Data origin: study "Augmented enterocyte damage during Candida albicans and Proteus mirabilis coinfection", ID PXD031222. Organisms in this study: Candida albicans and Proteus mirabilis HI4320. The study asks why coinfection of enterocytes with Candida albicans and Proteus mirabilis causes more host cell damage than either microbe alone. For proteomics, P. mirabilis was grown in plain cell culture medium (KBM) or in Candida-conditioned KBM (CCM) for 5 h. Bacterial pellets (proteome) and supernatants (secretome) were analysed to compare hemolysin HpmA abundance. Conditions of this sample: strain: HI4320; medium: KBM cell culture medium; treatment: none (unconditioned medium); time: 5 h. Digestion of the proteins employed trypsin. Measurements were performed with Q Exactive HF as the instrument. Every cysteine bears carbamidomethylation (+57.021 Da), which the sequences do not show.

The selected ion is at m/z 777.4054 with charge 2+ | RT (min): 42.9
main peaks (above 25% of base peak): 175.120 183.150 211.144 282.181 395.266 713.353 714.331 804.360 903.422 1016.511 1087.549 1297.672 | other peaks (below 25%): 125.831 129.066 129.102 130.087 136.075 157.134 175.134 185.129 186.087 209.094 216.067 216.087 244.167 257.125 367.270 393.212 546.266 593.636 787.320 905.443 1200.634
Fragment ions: 129.066 b2, 157.134 int(IA-CO), 175.120 y1, 183.150 int(PI-CO), 185.129 int(IA), 186.087 int(GQ), 211.144 int(PI), 257.125 b3, 282.181 int(PIA), 395.266 int(PIAL), 546.266 y5, 804.360 y8, 903.422 y9, 1016.511 y10, 1087.549 y11, 1200.634 y12, 1297.672 y13
Proposed peptide: AGQPIALVGNSGGQER
Est. probability: 99%
Calculated monoisotopic mass: 1552.7958 Da; Protein match: Exported peptidase (PMI3180, B4F136); Taxon: Proteus mirabilis